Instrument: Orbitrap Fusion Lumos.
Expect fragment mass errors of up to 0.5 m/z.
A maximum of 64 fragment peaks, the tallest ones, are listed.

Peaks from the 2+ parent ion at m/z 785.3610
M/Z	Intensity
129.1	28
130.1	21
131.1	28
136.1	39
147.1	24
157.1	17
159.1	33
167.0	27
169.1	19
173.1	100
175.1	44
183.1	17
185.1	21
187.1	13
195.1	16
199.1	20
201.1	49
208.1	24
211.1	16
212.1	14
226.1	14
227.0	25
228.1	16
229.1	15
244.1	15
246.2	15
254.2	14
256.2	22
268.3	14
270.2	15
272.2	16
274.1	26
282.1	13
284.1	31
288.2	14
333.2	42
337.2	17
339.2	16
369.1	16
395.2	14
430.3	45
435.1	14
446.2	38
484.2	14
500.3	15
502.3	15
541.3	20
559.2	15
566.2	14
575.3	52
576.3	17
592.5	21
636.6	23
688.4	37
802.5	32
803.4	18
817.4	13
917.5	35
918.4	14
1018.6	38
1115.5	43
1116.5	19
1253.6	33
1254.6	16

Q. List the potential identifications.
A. SLSS(+79.97)PTDNLELSAR [probable]; else SLS(+79.97)SPTDNLELSAR [unlikely]

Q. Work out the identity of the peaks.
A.
ion	m/z
a2	173.1
y5	575.3
b2	201.1
y1	175.1
y10	1115.5
y3	333.2
y9	1018.6
y4	446.2
y6	688.4
y8	917.5
y7	802.5
y10 isotope	1116.5
y7 isotope	803.4
b2-H2O	183.1
y5 isotope	576.3
y1-H2O	157.1
y2	246.2
b3-H2O	270.2
b3	288.2
y8 isotope	918.4

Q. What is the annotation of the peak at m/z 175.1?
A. The peak at m/z 175.1 is assigned to y1, which represents the last residue (R), charge 1+.

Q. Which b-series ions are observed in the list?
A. b2 and b3.

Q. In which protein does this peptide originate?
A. ARF GTPase-activating protein GIT1 (Git1, Q68FF6), residues 368 to 381.